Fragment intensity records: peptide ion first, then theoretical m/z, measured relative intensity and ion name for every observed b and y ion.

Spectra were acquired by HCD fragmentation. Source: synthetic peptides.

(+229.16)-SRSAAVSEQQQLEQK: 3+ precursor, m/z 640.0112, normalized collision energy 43
573.309:1.000 b9^2+ | 509.280:0.940 b8^2+ |
637.339:0.690 b10^2+ | 701.368:0.380 b11^2+ |
444.759:0.340 b7^2+ | 147.113:0.310 y1 |
401.243:0.250 b6^2+ | 1017.553:0.180 b8 |
259.153:0.130 y4^2+ | 275.171:0.120 y2 |
351.708:0.110 b5^2+ | 1145.611:0.110 b9 |
801.478:0.080 b6 | 237.155:0.070 b2^2+ |
404.214:0.070 y3 | 517.298:0.060 y4 |
888.510:0.060 b7 | 1273.670:0.050 b10 |
631.372:0.040 b4 | 317.202:0.030 b1 |
473.303:0.030 b2 | 757.910:0.030 b12^2+ |
280.671:0.020 b3^2+

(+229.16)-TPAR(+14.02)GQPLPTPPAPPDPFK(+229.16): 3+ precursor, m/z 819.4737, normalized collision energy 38
620.397:1.000 y3 | 465.268:0.590 y6^2+ |
532.824:0.260 b8^2+ | 376.276:0.230 y1 |
597.840:0.230 y9^2+ | 631.875:0.220 b10^2+ |
929.529:0.200 y6 | 310.702:0.130 y3^2+ |
331.218:0.100 b1 | 832.477:0.100 y5 |
476.282:0.070 b7^2+ | 523.344:0.070 y2 |
1262.742:0.070 b10 | 427.756:0.060 b6^2+ |
735.424:0.060 y4 | 1064.641:0.060 b8 |
416.742:0.050 y5^2+ | 581.351:0.050 b9^2+ |
764.446:0.040 b13^2+ | 1097.619:0.030 y8 |
1194.672:0.030 y9 | 1527.885:0.030 b13 |
368.216:0.020 y4^2+ | 499.308:0.020 b3 |
680.401:0.020 b11^2+ | 728.927:0.020 b12^2+ |
854.505:0.020 b6 | 1000.567:0.020 y7 |
335.216:0.010 b4^2+ | 363.727:0.010 b5^2+

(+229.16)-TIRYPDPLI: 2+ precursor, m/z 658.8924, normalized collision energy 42
488.277:1.000 b6^2+ | 444.302:0.100 b2 |
331.218:0.090 b1 | 430.763:0.060 b5^2+ |
536.803:0.060 b7^2+ | 342.239:0.050 y3 |
382.237:0.040 b4^2+ | 975.546:0.040 b6 |
245.186:0.030 y2 | 600.403:0.030 b3 |
457.266:0.020 y4 | 593.345:0.020 b8^2+ |
132.102:0.010 y1 | 554.318:0.010 y5 |
860.519:0.010 b5

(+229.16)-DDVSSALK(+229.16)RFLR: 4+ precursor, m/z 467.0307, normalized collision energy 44
460.224:1.000 b2 | 175.119:0.330 y1 |
345.197:0.220 b1 | 559.292:0.130 b3 |
435.271:0.100 y3 | 469.300:0.080 y10^3+ |
436.277:0.050 y9^3+ | 646.325:0.050 b4 |
653.911:0.050 y9^2+ | 733.357:0.050 b5 |
288.203:0.040 y2 | 507.642:0.040 y11^3+ |
804.394:0.030 b6 | 477.617:0.020 b9^3+ |
637.871:0.020 b8^2+ | 703.446:0.020 y10^2+ |
296.190:0.010 y4^2+ | 378.255:0.010 y7^3+ |
407.266:0.010 y8^3+ | 760.959:0.010 y11^2+

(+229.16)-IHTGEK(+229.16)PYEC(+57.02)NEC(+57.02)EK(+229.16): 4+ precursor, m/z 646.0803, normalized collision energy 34
562.845:1.000 b6^2+ | 665.349:0.600 y3 |
505.318:0.530 y2 | 376.276:0.520 y1 |
757.424:0.330 b9^2+ | 639.657:0.220 b12^3+ |
596.643:0.210 b11^3+ | 375.566:0.170 b6^3+ |
958.982:0.160 b12^2+ | 692.903:0.150 b8^2+ |
558.629:0.130 b10^3+ | 894.461:0.130 b11^2+ |
462.271:0.120 b8^3+ | 794.392:0.120 y4 |
480.313:0.110 b2 | 837.440:0.090 b10^2+ |
343.254:0.080 b1 | 384.216:0.070 b5^2+ |
767.425:0.070 b5 | 908.435:0.070 y5 |
291.184:0.060 b3^2+ | 240.660:0.050 b2^2+ |
407.917:0.040 b7^3+ | 333.178:0.030 y3^2+

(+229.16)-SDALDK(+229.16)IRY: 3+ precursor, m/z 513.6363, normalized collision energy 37
544.821:1.000 b6^2+ | 731.377:0.903 b5 |
432.229:0.742 b2 | 554.340:0.709 y7^2+ |
404.766:0.645 y4^2+ | 503.266:0.613 b3 |
601.363:0.419 b7^2+ | 611.853:0.226 y8^2+ |
616.350:0.194 b4 | 182.081:0.097 y1 |
317.202:0.097 b1 | 451.266:0.065 y3 |
462.279:0.065 y5^2+ | 338.182:0.032 y2 |
923.551:0.032 y5

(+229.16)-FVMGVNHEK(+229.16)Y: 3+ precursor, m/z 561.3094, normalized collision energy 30
539.339:1.000 y2 | 668.382:0.780 y3 |
403.224:0.710 y4^2+ | 877.480:0.550 b6 |
664.369:0.540 b4 | 572.295:0.510 b8^2+ |
763.437:0.460 b5 | 507.773:0.400 b7^2+ |
460.245:0.310 y5^2+ | 476.307:0.210 b2 |
805.441:0.210 y4 | 607.348:0.160 b3 |
377.239:0.120 b1 | 919.484:0.090 y5 |
538.290:0.050 y7^2+ | 603.811:0.040 y8^2+ |
653.345:0.040 y9^2+ | 509.780:0.030 y6^2+ |
1075.573:0.010 y7

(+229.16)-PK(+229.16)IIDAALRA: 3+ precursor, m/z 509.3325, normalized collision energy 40
513.342:1.000 b5^2+ | 501.314:0.870 y5 |
584.379:0.600 b7^2+ | 548.860:0.480 b6^2+ |
342.744:0.380 b2^2+ | 430.277:0.300 y4 |
399.286:0.260 b3^2+ | 729.425:0.240 y7 |
616.341:0.230 y6 | 455.828:0.170 b4^2+ |
640.921:0.130 b8^2+ | 600.387:0.120 y9^2+ |
842.509:0.080 y8 | 246.156:0.070 y2 |
359.240:0.040 y3

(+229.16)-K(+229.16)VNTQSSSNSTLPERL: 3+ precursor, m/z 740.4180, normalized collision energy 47
400.773:1.000 b3^2+ | 514.298:0.790 y4 |
294.218:0.700 b1^2+ | 288.203:0.630 y2 |
515.326:0.590 b5^2+ | 451.297:0.440 b4^2+ |
587.428:0.440 b1 | 343.752:0.360 b2^2+ |
558.843:0.310 b6^2+ | 602.359:0.170 b7^2+ |
800.539:0.170 b3 | 627.382:0.160 y5 |
702.896:0.160 b9^2+ | 728.430:0.120 y6 |
645.875:0.110 b8^2+ | 686.497:0.090 b2 |
815.462:0.090 y7 | 1190.601:0.080 y11 |
417.246:0.070 y3 | 132.102:0.060 y1 |
901.587:0.050 b4 | 929.505:0.050 y8 |
1016.537:0.050 y9 | 1029.646:0.050 b5 |
1103.569:0.050 y10 | 1533.750:0.020 y14

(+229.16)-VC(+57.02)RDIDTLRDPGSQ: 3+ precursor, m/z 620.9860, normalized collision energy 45
494.758:1.000 b6^2+ | 380.702:0.820 b4^2+ |
147.076:0.540 y1 | 329.239:0.480 b1 |
388.183:0.340 y4 | 545.282:0.320 b7^2+ |
234.108:0.300 y2 | 489.269:0.250 b2 |
873.442:0.210 y8 | 323.189:0.200 b3^2+ |
601.824:0.170 b8^2+ | 659.311:0.140 y6 |
988.469:0.130 y9 | 437.244:0.060 b5^2+ |
503.210:0.060 y5 | 760.397:0.060 b4 |
291.130:0.050 y3 | 772.395:0.050 y7 |
1101.553:0.050 y10 | 737.388:0.040 b10^2+ |
645.370:0.030 b3 | 1216.580:0.030 y11 |
679.874:0.020 b9^2+ | 1089.556:0.020 b7 |
1202.640:0.020 b8

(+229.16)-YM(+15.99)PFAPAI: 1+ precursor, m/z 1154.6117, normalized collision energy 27
855.427:1.000 b5 | 540.269:0.520 b2 |
784.390:0.260 b4 | 393.234:0.150 b1 |
300.192:0.120 y3 | 615.350:0.120 y6 |
1023.517:0.110 b7 | 762.385:0.050 y7 |
371.229:0.040 y4 | 637.322:0.010 b3